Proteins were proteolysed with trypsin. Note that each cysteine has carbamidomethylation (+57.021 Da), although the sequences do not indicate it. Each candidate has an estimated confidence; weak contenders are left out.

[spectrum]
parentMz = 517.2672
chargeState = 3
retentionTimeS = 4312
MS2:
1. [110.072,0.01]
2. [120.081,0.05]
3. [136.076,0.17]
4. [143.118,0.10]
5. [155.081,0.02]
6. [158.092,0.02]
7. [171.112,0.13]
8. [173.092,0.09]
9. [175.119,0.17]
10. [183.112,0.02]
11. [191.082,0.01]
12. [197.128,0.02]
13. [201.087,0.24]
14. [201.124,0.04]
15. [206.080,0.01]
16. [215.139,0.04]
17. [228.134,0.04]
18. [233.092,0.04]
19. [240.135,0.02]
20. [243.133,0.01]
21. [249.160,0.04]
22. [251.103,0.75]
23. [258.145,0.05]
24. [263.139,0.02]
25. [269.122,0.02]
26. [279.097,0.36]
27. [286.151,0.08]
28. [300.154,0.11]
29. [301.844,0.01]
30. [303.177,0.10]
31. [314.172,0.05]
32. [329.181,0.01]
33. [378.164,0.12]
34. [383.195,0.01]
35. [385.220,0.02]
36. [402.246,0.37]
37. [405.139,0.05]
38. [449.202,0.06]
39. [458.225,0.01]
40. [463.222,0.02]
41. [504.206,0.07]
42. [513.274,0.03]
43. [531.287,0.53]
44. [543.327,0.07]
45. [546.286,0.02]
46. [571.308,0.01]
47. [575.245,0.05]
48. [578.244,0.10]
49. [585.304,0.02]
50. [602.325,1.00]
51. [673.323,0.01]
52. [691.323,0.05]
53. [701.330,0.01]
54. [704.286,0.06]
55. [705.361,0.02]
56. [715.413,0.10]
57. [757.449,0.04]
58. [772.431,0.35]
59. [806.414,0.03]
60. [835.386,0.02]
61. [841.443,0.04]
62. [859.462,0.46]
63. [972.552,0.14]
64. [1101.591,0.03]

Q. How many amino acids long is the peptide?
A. 14 residues in total.

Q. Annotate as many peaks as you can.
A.
- 136.076: immonium Y
- 143.118: int(VA-28)
- 158.092: y1-17
- 171.112: int(VA)
- 173.092: int(AE-28)
- 175.119: y1
- 183.112: int(LS-18)
- 201.087: int(AE)
- 201.124: int(LS)
- 215.139: int(EL-28)
- 228.134: int(VQ)
- 240.135: int(LSG-18)
- 243.133: int(EL)
- 251.103: a2
- 258.145: int(LSG)
- 263.139: int(YV)
- 279.097: b2
- 286.151: y2-17
- 300.154: int(VAE)
- 303.177: y2
- 314.172: int(AEL)
- 329.181: int(SGLA)
- 378.164: b3
- 385.220: y3-17
- 402.246: y3
- 449.202: b4
- 513.274: y4-18
- 531.287: y4
- 578.244: b5
- 585.304: y5-17
- 602.325: y5
- 673.323: b6-18
- 691.323: b6
- 715.413: y6
- 772.431: y7
- 835.386: b8
- 841.443: y8-18
- 859.462: y8
- 972.552: y9
- 1101.591: y10

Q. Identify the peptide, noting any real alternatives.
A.
#1 DYVAELSGLAEVQR (very high)

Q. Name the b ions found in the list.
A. b2, b3, b4, b5, b6 and b8.